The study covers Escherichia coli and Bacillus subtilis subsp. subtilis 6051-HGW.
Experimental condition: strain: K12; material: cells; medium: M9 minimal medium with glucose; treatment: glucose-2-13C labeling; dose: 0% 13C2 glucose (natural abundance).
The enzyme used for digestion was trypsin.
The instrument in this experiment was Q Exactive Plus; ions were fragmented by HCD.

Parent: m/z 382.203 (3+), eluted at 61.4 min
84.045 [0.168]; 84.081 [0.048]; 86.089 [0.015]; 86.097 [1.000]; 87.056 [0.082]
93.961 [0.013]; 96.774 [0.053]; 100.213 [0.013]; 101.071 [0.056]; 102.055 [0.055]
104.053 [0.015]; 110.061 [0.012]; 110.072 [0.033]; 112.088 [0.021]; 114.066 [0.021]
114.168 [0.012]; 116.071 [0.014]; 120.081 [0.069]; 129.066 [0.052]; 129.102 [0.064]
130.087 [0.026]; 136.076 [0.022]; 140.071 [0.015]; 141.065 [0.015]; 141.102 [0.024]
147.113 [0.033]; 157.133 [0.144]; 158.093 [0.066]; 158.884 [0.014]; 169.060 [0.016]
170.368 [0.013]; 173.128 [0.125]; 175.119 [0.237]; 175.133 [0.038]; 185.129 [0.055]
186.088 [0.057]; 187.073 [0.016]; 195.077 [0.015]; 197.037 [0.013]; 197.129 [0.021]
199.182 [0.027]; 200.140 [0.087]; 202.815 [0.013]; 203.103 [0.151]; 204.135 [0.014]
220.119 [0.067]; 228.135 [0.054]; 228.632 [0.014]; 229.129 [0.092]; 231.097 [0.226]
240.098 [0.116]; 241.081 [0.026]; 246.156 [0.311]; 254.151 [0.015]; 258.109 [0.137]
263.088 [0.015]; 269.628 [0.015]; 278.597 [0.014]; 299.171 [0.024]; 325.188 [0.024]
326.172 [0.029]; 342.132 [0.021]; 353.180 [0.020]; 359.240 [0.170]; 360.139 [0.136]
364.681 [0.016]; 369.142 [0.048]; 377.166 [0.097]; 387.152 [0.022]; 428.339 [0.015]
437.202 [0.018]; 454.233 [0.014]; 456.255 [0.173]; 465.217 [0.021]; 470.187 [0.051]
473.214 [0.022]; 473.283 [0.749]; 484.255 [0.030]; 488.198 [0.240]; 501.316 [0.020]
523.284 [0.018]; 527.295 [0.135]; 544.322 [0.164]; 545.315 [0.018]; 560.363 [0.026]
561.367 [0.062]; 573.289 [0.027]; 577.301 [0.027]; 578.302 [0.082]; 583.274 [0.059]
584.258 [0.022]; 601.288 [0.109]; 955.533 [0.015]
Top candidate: TEEQLANIAR
Estimated probability: 0.99
Also possible: none
Modifications: none
Molecular formula: C47H81N15O18
Calculated monoisotopic mass: 1143.5884 Da
Explained intensity: 76%
Cleavages seen: 8 of 9
Protein's organism: Escherichia coli
Neutral mass: 1143.587 Da
Annotation:
immonium L/I	86.097
y4	473.283
y2	246.156
b4	488.198
y1	175.119
b2	231.097
y4-NH3	456.255
y3	359.240
immonium E-H2O	84.045
y5	544.322
a2	203.103
internal-LA-CO	157.133
internal-EQ	258.109
b3	360.139
y5-NH3	527.295
internal-EQ-H2O	240.098
b5	601.288
y2-NH3	229.129
internal-NI-CO	200.140
immonium N	87.056
y1-NH3	158.093
b5-H2O	583.274
internal-AN	186.088
immonium Q	101.071
internal-LA	185.129
immonium E	102.055
internal-NI	228.135
b4-H2O	470.187
internal-EEQ-H2O	369.142
a5	573.289
internal-LAN	299.171
internal-EEQ	387.152
b5-NH3	584.258
immonium R-NH3	112.088
b3-H2O	342.132
y4-NH3(2+)	228.632